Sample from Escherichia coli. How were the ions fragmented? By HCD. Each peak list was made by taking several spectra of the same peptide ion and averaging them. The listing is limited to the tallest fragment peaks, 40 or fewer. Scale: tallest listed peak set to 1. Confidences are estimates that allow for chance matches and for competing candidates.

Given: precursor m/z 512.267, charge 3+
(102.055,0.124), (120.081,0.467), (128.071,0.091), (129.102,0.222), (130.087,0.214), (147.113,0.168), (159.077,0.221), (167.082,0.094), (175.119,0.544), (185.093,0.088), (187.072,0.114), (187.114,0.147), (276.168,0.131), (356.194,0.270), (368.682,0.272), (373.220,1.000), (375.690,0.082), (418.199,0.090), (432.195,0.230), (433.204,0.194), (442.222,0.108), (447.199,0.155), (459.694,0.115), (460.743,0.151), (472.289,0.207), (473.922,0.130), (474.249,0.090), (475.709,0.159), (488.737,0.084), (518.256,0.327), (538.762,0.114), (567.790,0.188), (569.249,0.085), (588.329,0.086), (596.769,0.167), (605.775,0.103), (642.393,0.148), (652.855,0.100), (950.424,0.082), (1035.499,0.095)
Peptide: DAEVVLVEGLVPTR plus a potassium ion in place of a proton (+37.956 Da), site not determined
P(correct): 0.99
Species: Escherichia coli
Ion assignments: 175.119 [y1], 276.168 [y2], 373.220 [y3], 187.114 [y3^2+], 472.289 [y4], 642.393 [y6], 473.922 [y13^3+], 187.072 [b2], 950.424 [b9], 356.194 [y3-NH3], 159.077 [a2], 102.055 [imm E], 474.249 [y13^3+ iso1]